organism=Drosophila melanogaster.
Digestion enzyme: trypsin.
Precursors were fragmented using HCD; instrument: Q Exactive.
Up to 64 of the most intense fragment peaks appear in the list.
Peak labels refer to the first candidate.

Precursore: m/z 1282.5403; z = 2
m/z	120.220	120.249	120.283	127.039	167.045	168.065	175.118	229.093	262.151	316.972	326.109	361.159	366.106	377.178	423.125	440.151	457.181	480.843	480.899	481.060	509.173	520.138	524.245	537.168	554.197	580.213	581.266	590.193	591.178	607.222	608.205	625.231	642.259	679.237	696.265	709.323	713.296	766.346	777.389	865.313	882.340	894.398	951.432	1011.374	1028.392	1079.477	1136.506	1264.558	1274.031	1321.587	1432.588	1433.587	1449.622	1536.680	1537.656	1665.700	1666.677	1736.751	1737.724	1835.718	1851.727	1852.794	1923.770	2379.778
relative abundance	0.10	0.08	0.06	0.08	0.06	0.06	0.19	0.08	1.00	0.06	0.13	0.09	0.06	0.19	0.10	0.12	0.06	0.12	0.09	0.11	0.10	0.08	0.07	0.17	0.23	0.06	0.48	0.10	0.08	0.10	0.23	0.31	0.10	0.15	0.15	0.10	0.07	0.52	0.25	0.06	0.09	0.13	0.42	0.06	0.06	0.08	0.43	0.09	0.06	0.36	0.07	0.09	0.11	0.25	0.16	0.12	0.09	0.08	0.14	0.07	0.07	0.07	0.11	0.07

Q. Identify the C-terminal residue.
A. Arginine (R).

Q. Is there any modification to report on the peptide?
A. No reportable modification.

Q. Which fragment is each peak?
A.
175.118	y1
229.093	b4
262.151	y2
326.109	b5-17
377.178	y3
440.151	b6-17
457.181	b6
524.245	y4
554.197	b7-17
581.266	y5
625.231	b8-17
642.259	b8
696.265	b9-17
709.323	y6
713.296	b9
766.346	y7
882.340	b11-17
894.398	y8
951.432	y9
1011.374	b12-17
1028.392	b12
1079.477	y10
1136.506	y11
1264.558	y12
1274.031	p-17(2+)
1321.587	y13
1536.680	y15
1665.700	y16
1736.751	y17

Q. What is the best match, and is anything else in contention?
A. GGGGNNNAADAESQGQGQGQGQGFDSR (99%)

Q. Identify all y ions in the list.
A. y1, y2, y3, y4, y5, y6, y7, y8, y9, y10, y11, y12, y13, y15, y16 and y17.

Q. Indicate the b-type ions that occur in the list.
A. b4, b6, b8, b9 and b12.